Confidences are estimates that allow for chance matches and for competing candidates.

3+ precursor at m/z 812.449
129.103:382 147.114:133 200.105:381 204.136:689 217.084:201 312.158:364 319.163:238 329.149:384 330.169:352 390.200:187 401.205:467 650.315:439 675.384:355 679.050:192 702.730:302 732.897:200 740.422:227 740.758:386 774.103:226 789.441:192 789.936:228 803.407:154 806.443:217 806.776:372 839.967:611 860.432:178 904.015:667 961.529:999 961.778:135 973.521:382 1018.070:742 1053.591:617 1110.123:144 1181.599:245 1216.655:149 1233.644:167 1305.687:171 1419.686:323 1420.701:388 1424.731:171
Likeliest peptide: DTLALDKTIDTITAQVEIYRR
Match confidence: fairly high
Monoisotopic mass: 2434.3068 Da
Backbone bonds with an ion: 10 of 20
Residues the ladder does not order: T11-R21
Explained peaks:
| m/z | ion |
|---|---|
| 675.384 | y11++ |
| 732.897 | y12++ |
| 789.441 | y13++ |
| 839.967 | y14++ |
| 904.015 | y15++ |
| 961.529 | y16++ |
| 1018.070 | y17++ |
| 1053.591 | y18++ |
| 702.730 | y18+++ |
| 1110.123 | y19++ |
| 740.422 | y19+++ |
| 774.103 | y20+++ |
| 217.084 | b2 |
| 330.169 | b3 |
| 401.205 | b4 |
| 312.158 | b3-H2O |
| 806.443 | p-H2O+++ |
| 806.776 | p-NH3+++ |
| 200.105 | int. AQ |
| 740.758 | y19+++ isotope |
| 789.936 | y13++ isotope |

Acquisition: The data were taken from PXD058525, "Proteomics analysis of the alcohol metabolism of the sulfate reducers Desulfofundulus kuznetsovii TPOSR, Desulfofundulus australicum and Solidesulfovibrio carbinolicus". Recorded for this sample: material: cells; genotype: wild type; treatment: electron donor: ethanol; dose: 20 mM; medium: sulfate basal medium with cobalt and vitamin B12; time: mid-exponential phase. The proteins had been digested by trypsin. Spectra were recorded on Orbitrap Exploris 480 using HCD fragmentation.